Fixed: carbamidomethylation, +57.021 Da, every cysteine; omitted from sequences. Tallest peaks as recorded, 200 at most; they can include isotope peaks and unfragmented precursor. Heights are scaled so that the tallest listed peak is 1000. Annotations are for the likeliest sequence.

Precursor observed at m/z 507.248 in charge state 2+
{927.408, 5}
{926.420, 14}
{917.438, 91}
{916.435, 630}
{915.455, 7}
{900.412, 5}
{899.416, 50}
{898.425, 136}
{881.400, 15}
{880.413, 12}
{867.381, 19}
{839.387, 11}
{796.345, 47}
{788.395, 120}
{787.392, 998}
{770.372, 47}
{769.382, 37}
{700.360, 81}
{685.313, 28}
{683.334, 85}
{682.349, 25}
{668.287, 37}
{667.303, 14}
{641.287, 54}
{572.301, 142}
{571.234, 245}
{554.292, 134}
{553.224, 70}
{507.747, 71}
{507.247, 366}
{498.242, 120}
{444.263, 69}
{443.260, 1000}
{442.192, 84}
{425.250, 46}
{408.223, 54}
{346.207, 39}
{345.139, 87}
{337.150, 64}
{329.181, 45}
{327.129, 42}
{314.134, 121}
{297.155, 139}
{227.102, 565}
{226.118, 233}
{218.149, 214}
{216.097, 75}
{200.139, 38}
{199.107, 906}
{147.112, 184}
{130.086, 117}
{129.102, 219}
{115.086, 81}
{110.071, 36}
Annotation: 147.112 y1 +K, 218.149 y2 +A, 346.207 y3 +Q, 443.260 y4 +P, 572.301 y5 +E, 700.360 y6 +Q, 787.392 y7 +S, 916.435 y8 +E, 227.102 b2 +PE, 314.134 b3 +S, 442.192 b4 +Q, 571.234 b5 +E, 668.287 b6 +P, 796.345 b7 +Q, 867.381 b8 +A, 129.102 y1-H2O, 130.086 y1-NH3, 200.139 y2-H2O, 329.181 y3-NH3, 425.250 y4-H2O, 554.292 y5-H2O, 682.349 y6-H2O, 683.334 y6-NH3, 769.382 y7-H2O, 770.372 y7-NH3, 898.425 y8-H2O, 899.416 y8-NH3, 553.224 b5-H2O, 199.107 a2, 839.387 a8, 498.242 precursor-H2O++, 507.247 precursor++, 216.097 int. SQ, 226.118 int. PQ, 297.155 int. PQA, 327.129 int. ESQ-H2O, 345.139 int. ESQ, 444.263 y4 isotope, 507.747 precursor++ isotope, 788.395 y7 isotope, 900.412 y8-NH3 isotope, 917.438 y8 isotope
Proposed sequence: PESQEPQAK (confidence 0.99)
Chemical formula: C42H68N12O17
Calculated mass: 1012.4825 Da

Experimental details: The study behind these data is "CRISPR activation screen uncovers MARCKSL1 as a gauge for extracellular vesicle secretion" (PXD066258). Organism of origin: Homo sapiens. Proteins were digested with trypsin. Precursor fragmentation: HCD.